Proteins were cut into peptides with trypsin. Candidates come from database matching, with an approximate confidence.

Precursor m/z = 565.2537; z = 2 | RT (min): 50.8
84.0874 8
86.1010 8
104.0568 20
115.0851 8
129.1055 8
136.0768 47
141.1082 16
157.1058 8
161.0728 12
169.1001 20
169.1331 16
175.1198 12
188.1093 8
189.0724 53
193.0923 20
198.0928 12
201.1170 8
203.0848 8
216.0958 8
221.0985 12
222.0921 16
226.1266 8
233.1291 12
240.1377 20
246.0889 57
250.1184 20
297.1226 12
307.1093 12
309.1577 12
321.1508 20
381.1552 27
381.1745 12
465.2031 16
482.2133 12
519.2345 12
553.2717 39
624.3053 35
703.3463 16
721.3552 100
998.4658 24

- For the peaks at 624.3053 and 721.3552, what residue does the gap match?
  Taking the difference yields 97.0499, in agreement with proline (P), residue mass 97.0528.

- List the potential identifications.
  MGGYPAASGYR, near certain

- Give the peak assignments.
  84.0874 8 ?
86.1010 8 ?
104.0568 20 ?
115.0851 8 ?
129.1055 8 ?
136.0768 47 imm Y
141.1082 16 ?
157.1058 8 y1-H2O
161.0728 12 a2
169.1001 20 int. PA
169.1331 16 ?
175.1198 12 y1
188.1093 8 ?
189.0724 53 b2
193.0923 20 ?
198.0928 12 ?
201.1170 8 ?
203.0848 8 ?
216.0958 8 int. ASG
221.0985 12 ?
222.0921 16 ?
226.1266 8 ?
233.1291 12 ?
240.1377 20 int. PAA
246.0889 57 b3
250.1184 20 ?
297.1226 12 ?
307.1093 12 ?
309.1577 12 ?
321.1508 20 y2-NH3
381.1552 27 ?
381.1745 12 ?
465.2031 16 y4-NH3
482.2133 12 ?
519.2345 12 ?
553.2717 39 y5
624.3053 35 y6
703.3463 16 y7-H2O
721.3552 100 y7
998.4658 24 y10